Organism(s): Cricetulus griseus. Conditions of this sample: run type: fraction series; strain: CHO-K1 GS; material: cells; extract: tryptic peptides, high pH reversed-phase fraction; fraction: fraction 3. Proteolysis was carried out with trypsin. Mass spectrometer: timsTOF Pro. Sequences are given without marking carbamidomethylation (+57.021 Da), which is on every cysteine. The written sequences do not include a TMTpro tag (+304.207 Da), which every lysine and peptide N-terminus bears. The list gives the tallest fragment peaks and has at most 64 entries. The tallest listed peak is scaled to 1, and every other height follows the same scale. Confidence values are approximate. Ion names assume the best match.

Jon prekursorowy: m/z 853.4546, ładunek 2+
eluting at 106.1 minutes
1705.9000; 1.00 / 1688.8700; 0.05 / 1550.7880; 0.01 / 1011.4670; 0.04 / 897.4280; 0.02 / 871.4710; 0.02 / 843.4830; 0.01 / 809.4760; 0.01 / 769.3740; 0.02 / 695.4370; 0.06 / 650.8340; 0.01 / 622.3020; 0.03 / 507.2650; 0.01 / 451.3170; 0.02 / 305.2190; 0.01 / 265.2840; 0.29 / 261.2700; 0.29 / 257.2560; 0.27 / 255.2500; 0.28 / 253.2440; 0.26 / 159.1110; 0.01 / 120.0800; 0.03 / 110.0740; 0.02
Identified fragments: 451.3170 y1; 695.4370 y3; 809.4760 y4; 507.2650 b2; 622.3020 b3; 769.3740 b4; 897.4280 b5; 1011.4670 b6; 1705.9000 prec; 120.0800 F immonium
Interpretation: DSDFQNPFK (confidence 0.90)
Mods: only the fixed ones
Chemical formula: C65[13C]14H118N14[15N]4O23
Calculated monoisotopic mass: 1704.8968 Da
Matched intensity: 44%
Bond coverage: 6 of 8
Organism: Cricetulus griseus
Stretches of unproven order: D1-S2, P7-F8